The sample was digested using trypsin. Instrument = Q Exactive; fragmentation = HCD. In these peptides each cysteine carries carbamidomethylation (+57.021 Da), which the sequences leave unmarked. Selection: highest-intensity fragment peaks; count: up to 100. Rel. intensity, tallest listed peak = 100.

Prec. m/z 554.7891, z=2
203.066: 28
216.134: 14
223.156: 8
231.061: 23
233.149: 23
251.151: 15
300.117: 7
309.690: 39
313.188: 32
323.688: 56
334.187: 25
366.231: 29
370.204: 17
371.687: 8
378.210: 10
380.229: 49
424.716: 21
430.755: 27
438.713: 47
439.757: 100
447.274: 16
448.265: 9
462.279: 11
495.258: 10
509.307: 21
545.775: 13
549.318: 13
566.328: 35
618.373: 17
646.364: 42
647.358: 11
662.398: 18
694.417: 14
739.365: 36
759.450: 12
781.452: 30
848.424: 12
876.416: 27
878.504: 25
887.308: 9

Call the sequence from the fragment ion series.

Given a precursor m/z of 554.7891 and a charge of 2+, the neutral mass equals 1107.564 Da.

In the y series, reading runs from the C-terminus and begins at water plus a proton (19.018):
y2 233.149: +214.131 = possibly L/I + T (order not shown)
y3 370.204: +137.055 = H
y5 566.328: +196.124 = possibly P + V (order not shown)
y6 694.417: +128.089 = K
y7 781.452: +87.035 = S
y8 878.504: +97.052 = P
From: last y ion; to: whole peptide (MH+); difference: 230.07 = tentatively D + D

b-ion series, N-terminus onward, starting at 1.007 (a proton):
b2 231.061: +230.054 = tentatively D + D
b(n) 739.365: +508.304 = unidentified residues
b(n) 876.416: +137.051 = H
MH+ - H2O - last b ion: 214.14 = possibly L/I + T (order not shown)

Partial sequence: <230.054>PSK<196.124>H<214.131>.

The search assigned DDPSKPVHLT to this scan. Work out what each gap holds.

230.054 Da is DD, whose residues add up to 230.054.
196.124 Da is PV, whose residues add up to 196.121.
214.131 Da is LT, whose residues add up to 214.132.
Total: 1107.556 Da calculated, 1107.564 Da from the precursor.

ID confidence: high, 99%
Fragment ions: {"203.066": "a2", "216.134": "SK internal", "223.156": "HL-CO internal", "231.061": "b2", "233.149": "y2", "251.151": "HL internal", "300.117": "a3", "313.188": "PSK internal", "334.187": "PVH internal", "370.204": "y3", "430.755": "y8-H2O^2+", "438.713": "b8^2+", "439.757": "y8^2+", "462.279": "KPVH internal", "495.258": "b9^2+", "509.307": "PSKPV internal", "545.775": "p-H2O^2+", "566.328": "y5", "646.364": "PSKPVH internal", "694.417": "y6", "739.365": "b7", "781.452": "y7", "848.424": "a8", "876.416": "b8", "878.504": "y8"}